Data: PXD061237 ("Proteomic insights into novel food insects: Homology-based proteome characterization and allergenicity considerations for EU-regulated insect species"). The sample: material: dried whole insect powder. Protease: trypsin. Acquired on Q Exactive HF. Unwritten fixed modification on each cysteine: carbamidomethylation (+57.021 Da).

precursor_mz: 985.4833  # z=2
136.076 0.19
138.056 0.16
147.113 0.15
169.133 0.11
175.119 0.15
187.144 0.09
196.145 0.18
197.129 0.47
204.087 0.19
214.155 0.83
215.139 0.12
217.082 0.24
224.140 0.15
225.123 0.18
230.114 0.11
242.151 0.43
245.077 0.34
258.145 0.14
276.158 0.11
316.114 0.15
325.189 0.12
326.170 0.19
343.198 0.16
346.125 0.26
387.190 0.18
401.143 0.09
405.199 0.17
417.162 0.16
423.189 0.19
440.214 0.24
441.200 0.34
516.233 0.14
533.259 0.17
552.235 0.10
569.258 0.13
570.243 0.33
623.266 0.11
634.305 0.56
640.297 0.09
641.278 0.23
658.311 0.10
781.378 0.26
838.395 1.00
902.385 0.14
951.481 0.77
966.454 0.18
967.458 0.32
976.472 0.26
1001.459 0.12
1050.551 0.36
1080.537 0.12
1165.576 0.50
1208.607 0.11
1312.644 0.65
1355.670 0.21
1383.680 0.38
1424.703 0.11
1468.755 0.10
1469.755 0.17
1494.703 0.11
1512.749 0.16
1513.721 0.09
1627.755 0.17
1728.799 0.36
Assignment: QLTDEAFDVLGFTQEEK (99%)
Modified residues: none | Chemical formula: C87H132N20O32 | Theoretical neutral mass: 1968.9317 Da | Bond coverage: 14 of 16 | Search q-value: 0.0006 | Neutral mass: 1968.952 Da | Specificity: one end was not made by the enzyme | Order not fixed by the main ion series: Q1-L2, D4-E5
Peak labels:
m/z 147.113: y1
m/z 187.144: int. LT-28
m/z 197.129: int. LT-18
m/z 214.155: a2
m/z 215.139: int. LT
m/z 217.082: int. TD
m/z 224.140: b2-18
m/z 225.123: b2-17
m/z 230.114: int. TQ
m/z 242.151: b2
m/z 245.077: int. DE
m/z 258.145: y2-18
m/z 276.158: y2
m/z 316.114: int. DEA
m/z 325.189: b3-18
m/z 326.170: b3-17
m/z 343.198: b3
m/z 346.125: int. TDE
m/z 387.190: y3-18
m/z 405.199: y3
m/z 417.162: int. TDEA
m/z 440.214: b4-18
m/z 441.200: b4-17
m/z 516.233: y4-17
m/z 533.259: y4
m/z 569.258: b5-18
m/z 570.243: b5-17
m/z 634.305: y5
m/z 640.297: b6-18
m/z 641.278: b6-17
m/z 658.311: b6
m/z 781.378: y6
m/z 838.395: y7
m/z 902.385: b8-18
m/z 951.481: y8
m/z 976.472: precursor-18^2
m/z 1001.459: b9-18
m/z 1050.551: y9
m/z 1165.576: y10
m/z 1312.644: y11
m/z 1383.680: y12
m/z 1494.703: y13-18
m/z 1627.755: y14
m/z 1728.799: y15